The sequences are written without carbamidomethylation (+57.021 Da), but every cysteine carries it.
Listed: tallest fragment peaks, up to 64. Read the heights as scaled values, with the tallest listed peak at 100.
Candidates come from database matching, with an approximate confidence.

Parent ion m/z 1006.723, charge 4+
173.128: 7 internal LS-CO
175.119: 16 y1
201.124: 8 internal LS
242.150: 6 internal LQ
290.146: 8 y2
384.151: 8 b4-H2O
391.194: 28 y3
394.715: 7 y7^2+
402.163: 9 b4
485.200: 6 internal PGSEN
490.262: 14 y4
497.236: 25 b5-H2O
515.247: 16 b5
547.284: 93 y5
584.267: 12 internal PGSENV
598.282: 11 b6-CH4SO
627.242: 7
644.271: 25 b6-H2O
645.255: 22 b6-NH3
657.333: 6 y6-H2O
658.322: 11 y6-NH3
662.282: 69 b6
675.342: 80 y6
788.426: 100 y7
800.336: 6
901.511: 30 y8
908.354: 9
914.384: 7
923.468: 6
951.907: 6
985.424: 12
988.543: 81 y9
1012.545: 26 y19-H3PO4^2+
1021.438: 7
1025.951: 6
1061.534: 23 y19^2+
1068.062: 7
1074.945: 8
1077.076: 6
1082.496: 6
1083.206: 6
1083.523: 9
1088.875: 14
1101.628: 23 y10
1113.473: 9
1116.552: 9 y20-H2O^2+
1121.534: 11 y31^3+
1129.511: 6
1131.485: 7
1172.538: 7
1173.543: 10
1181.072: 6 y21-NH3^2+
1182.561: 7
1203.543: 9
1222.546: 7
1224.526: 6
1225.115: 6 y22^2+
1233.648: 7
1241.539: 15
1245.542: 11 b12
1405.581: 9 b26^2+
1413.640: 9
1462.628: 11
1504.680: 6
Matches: {"ESANLM[+15.9949]PGSENVSENAQQPTRS[+79.9663]PSSDLLSILQGVTDR": "toss-up", "ESANLM[+15.9949]PGSENVSENAQQPTRSPS[+79.9663]SDLLSILQGVTDR": "long shot", "ESANLM[+15.9949]PGSENVSENAQQPTRSPSS[+79.9663]DLLSILQGVTDR": "long shot"}
The fragments leave the site open.
Protein: Protein ESSENTIAL FOR POTEXVIRUS ACCUMULATION 1 (EXA1, Q9FMM3) | Precursor neutral mass: 4022.863 Da

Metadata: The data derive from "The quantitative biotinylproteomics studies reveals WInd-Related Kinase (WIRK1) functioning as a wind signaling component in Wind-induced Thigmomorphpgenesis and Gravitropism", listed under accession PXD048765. The sample comes from Arabidopsis thaliana. The sample: material: aerial parts; treatment: wind 4 m/s for 5 min; genotype: MKK1-TurboID transgenic. Instrument for these spectra: Orbitrap Fusion Lumos.